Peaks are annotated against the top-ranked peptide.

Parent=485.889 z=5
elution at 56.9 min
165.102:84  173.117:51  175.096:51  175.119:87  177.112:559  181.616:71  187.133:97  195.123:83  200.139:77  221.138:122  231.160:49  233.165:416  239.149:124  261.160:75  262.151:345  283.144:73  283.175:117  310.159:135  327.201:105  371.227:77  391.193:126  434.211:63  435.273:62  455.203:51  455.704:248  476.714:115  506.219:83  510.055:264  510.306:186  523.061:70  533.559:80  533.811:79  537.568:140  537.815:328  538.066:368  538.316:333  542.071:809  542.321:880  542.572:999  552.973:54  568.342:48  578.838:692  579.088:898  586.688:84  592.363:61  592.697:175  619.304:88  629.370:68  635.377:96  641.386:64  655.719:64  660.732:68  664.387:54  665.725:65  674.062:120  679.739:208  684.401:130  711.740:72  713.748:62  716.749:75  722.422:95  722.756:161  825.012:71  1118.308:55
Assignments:
175.119,y1+
262.151,y2+
391.193,y3+
506.219,y4+
619.304,y5+
310.159,y5++
660.732,y17+++
679.739,y18+++
722.422,y19+++
261.160,b2+
233.165,a2+
722.756,y19+++ 13C
Putative peptide: LFQGNALLRRLVRIGVLDESR (prob. 90%)
Chemical formula: C107H185N35O29 | Matched intensity: 16% | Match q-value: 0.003 | Organism: Drosophila melanogaster | Neutral mass: 2424.409 Da

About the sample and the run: The sample comes from Drosophila melanogaster. Experimental condition: material: ovary; extract: streptavidin-enriched biotinylated peptides. Enzyme used for proteolysis: trypsin. Mass spectrometer Orbitrap Eclipse, fragmentation HCD.